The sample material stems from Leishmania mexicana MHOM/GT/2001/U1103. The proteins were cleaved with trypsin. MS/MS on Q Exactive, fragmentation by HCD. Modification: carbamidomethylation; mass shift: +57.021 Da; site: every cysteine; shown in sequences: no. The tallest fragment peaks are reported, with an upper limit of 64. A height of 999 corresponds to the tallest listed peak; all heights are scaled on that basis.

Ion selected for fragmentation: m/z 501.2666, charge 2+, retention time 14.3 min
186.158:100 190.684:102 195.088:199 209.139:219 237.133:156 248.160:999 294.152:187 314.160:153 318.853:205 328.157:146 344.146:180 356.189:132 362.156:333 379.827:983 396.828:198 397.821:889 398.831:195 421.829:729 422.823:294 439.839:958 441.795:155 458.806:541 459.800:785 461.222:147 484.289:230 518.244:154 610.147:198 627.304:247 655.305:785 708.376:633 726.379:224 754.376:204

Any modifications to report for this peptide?
No, none to report.

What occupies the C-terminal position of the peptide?
Lysine, symbol K.

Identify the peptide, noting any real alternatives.
- VGHSHHVTK	secure

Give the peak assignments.
248.160 [y2+]; 294.152 [b3+]; 328.157 [b6++]; 344.146 [internal HSH-H2O]; 362.156 [internal HSH]; 461.222 [internal SHHV]; 484.289 [y4+]; 518.244 [b5+]; 655.305 [b6+]; 708.376 [y6+]; 726.379 [a7+]; 754.376 [b7+]

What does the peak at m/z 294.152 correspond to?
m/z 294.152 corresponds to b3+, i.e. the first 3 residues (VGH), charge 1+.